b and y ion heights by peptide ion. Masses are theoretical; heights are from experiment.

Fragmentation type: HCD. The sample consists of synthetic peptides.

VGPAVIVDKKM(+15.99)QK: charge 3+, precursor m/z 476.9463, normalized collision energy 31
147.11 16 y1
157.10 16 b2
275.17 2 y2
325.19 12 b4
339.70 24 y5²⁺
397.22 3 y6²⁺
422.21 6 y3
424.26 2 b5
446.75 6 y7²⁺
503.29 19 y8²⁺
537.34 3 b6
550.30 6 y4
552.83 30 y9²⁺
588.34 38 y10²⁺
636.87 45 y11²⁺
665.38 100 y12²⁺
678.40 6 y5
793.42 8 y6
892.49 12 y7
1005.58 12 y8

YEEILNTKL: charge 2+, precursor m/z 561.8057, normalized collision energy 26
132.10 4 y1
260.20 7 y2
293.11 71 b2
361.24 8 y3
422.16 33 b3
475.29 21 y4
496.26 2 b8²⁺
535.24 12 b4
588.37 39 y5
648.32 5 b5
701.46 28 y6
762.37 2 b6
830.50 100 y7
863.41 3 b7
959.54 25 y8
991.51 2 b8

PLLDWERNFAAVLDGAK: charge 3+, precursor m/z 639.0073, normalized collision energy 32
147.11 16 y1
211.14 56 b2
218.15 8 y2
275.17 41 y3
324.23 7 b3
390.20 46 y4
439.26 10 b4
455.74 2 b7²⁺
503.28 22 y5
512.76 6 b8²⁺
581.32 6 y11²⁺
586.30 7 b9²⁺
602.35 9 y6
621.82 9 b10²⁺
645.84 7 y12²⁺
657.34 12 b11²⁺
673.39 14 y7
706.87 2 b12²⁺
738.88 35 y13²⁺
744.43 8 y8
796.40 44 y14²⁺
852.94 100 y15²⁺
891.49 3 y9
909.48 41 y16²⁺
910.48 5 b7
1005.54 2 y10
1024.52 2 b8
1171.59 2 b9
1313.66 3 b11
1412.73 2 b12